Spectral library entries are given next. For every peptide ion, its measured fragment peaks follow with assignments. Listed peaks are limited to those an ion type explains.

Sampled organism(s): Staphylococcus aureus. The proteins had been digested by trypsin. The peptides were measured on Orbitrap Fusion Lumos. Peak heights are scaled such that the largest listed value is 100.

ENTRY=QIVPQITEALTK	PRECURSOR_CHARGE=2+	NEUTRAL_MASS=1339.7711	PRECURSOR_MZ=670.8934
	1000.567   100 (y9)
	214.155   20 (a2)
	242.150   18 (b2)
	1099.634   17 (y10)
	662.376   11 (y6)
	775.455   9 (y7)
	224.139   8 (b2-H2O)
	640.331   7 (int. PQITEA)
	323.208   7 (b3-H2O)
	341.218   6 (b3)
	903.515   5 (y8)
	339.203   5 (int. PQI)
	983.554   5 (y9-H2O M+1)
	197.128   5 (int. VP)
	982.548   4 (y9-H2O)
	661.886   4 (precursor-H2O^2+)
	432.282   4 (y4)
	248.161   3 (y2)
	569.292   3 (int. PQITE)
	886.493   3 (y8-NH3)
	962.537   2 (b9-H2O)
	415.218   2 (int. ITEA)
	225.122   1 (b2-NH3)
	561.326   1 (y5)
	891.487   1 (b8-H2O)
	324.194   1 (b3-NH3)
	440.251   1 (int. PQIT)
	147.113   1 (y1)
//
Posterior probability: 99%

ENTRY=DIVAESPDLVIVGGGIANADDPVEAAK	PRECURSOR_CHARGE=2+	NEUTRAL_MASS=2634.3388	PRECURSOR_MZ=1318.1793
	614.351   100 (y6)
	1384.670   84 (y15)
	1483.736   55 (y16)
	1596.815   47 (y17)
	729.377   27 (y7)
	1100.524   25 (y11)
	1029.486   23 (y10)
	328.187   21 (b3)
	425.239   21 (int. PDLV)
	229.118   20 (b2)
	326.171   18 (int. PDL)
	399.223   14 (b4)
	940.468   12 (b9)
	1327.662   12 (y14)
	1270.631   12 (y13)
	538.323   11 (int. PDLVI)
	201.122   10 (a2)
	915.441   9 (y9)
	528.264   9 (b5)
	418.228   9 (y4)
	213.087   9 (int. PD)
	468.246   8 (int. PVEAA)
	413.202   7 (int. SPDL)
	289.185   7 (y3)
	844.395   7 (y8)
	712.350   6 (b7)
	1367.633   6 (y15-NH3)
	1021.518   5 (b10-H2O)
	1039.539   5 (b10)
	288.119   5 (int. AES)
//
Posterior probability: 99%